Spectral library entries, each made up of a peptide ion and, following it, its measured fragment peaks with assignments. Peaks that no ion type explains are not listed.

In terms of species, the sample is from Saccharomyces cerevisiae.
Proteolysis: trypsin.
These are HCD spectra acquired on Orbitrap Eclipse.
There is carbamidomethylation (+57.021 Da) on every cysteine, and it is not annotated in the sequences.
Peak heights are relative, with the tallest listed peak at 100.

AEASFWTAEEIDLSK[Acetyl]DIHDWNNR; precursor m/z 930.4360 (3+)
(159.092 41) "imm W"|(173.093 59) "a2"|(175.120 18) "y1"|(201.088 100) "b2"|(272.125 33) "b3"|
(288.136 33) "int WT"|(330.130 16) "int AEE"|(341.147 25) "b4-H2O"|(359.157 17) "b4"|(403.206 22) "y3"|
(431.178 23) "int TAEE"|(589.286 78) "y4"|(704.312 59) "y5"|(720.357 22) "y11²⁺"|(777.870 22) "y12²⁺"|
(778.372 24) "y12²⁺ isotope"|(834.412 24) "y13²⁺"|(841.371 70) "y6"|(954.454 60) "y7"|(963.456 24) "y15²⁺"|
(998.974 48) "y16²⁺"|(1040.497 18) "y17-H2O²⁺"|(1049.498 30) "y17²⁺"|(1049.998 64) "y17²⁺ isotope"|(1069.482 54) "y8"|
(1142.537 28) "y18²⁺"|(1143.037 57) "y18²⁺ isotope"|(1239.591 37) "y9"|(1326.621 76) "y10"|(1439.707 37) "y11"|
(1554.734 52) "y12"|(1555.736 57) "y12 isotope"|(1667.819 22) "y13"
Match probability: 0.99

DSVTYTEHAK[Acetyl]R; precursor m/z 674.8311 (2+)
(126.092 22) "imm K(ac)-NH3"|(175.072 9) "a2"|(175.119 28) "y1"|(201.124 7) "int VT"|(203.067 20) "b2"|
(284.125 38) "b3-H2O"|(302.136 12) "b3"|(345.225 8) "y2"|(385.173 31) "b4-H2O"|(392.210 12) "y6²⁺"|
(403.184 22) "b4"|(416.263 24) "y3"|(473.742 24) "y7²⁺"|(524.266 35) "y8²⁺"|(553.322 46) "y4"|
(573.800 10) "y9²⁺"|(665.825 8) "p-H2O²⁺"|(682.364 36) "y5"|(783.412 95) "y6"|(946.475 80) "y7"|
(1029.511 9) "y8-H2O"|(1047.522 100) "y8"
Match probability: 0.99